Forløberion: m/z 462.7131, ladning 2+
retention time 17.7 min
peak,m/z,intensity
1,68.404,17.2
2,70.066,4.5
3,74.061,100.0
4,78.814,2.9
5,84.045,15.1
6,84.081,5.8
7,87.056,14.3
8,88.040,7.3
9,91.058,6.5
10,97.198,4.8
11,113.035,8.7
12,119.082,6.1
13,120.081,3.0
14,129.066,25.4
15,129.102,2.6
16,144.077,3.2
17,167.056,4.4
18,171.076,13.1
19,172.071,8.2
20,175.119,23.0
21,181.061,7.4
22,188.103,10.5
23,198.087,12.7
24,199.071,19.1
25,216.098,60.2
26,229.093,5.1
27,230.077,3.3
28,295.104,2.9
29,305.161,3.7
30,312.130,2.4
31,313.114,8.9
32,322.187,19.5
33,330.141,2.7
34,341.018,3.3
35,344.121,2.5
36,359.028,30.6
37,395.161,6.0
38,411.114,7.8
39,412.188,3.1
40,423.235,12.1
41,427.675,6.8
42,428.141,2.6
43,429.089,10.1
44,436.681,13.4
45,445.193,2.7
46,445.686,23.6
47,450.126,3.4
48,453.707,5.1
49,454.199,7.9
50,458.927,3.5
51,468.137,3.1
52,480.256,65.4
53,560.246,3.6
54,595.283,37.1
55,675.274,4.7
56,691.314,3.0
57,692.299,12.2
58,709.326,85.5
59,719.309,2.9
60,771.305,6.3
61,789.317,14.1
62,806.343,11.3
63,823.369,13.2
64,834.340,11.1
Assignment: TNNDGTFR
Conf.: very strong
Monoisotopic mass: 923.4097 Da
Error: +2.1 ppm
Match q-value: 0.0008
Protein match: Transthyretin-like family protein (ttr-51, O62289)
Precursor neutral mass: 923.412 Da
Peptide ends: one end was not made by the enzyme
Annotated peaks: [(175.119, "y1"), (322.187, "y2"), (423.235, "y3"), (480.256, "y4"), (595.283, "y5"), (709.326, "y6"), (823.369, "y7"), (412.188, "y7^2"), (216.098, "b2"), (330.141, "b3"), (305.161, "y2-17"), (691.314, "y6-18"), (692.299, "y6-17"), (806.343, "y7-17"), (198.087, "b2-18"), (199.071, "b2-17"), (312.130, "b3-18"), (313.114, "b3-17"), (428.141, "b4-17"), (74.061, "a1"), (188.103, "a2"), (453.707, "prec-18^2"), (454.199, "prec-17^2"), (229.093, "internal NN"), (230.077, "internal ND"), (344.121, "internal NND"), (87.056, "imm(N)"), (88.040, "imm(D)"), (120.081, "imm(F)")]

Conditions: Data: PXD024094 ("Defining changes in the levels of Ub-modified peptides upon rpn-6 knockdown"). This one is from Caenorhabditis elegans. The sample: material: whole worms; genotype: wild type; time: day 5 of adulthood; extract: diGly (K-ε-GG) peptide enrichment; treatment: rpn-6 RNAi. The protease used was trypsin. The fragmentation method was HCD, and the measurements were made on Q Exactive HF.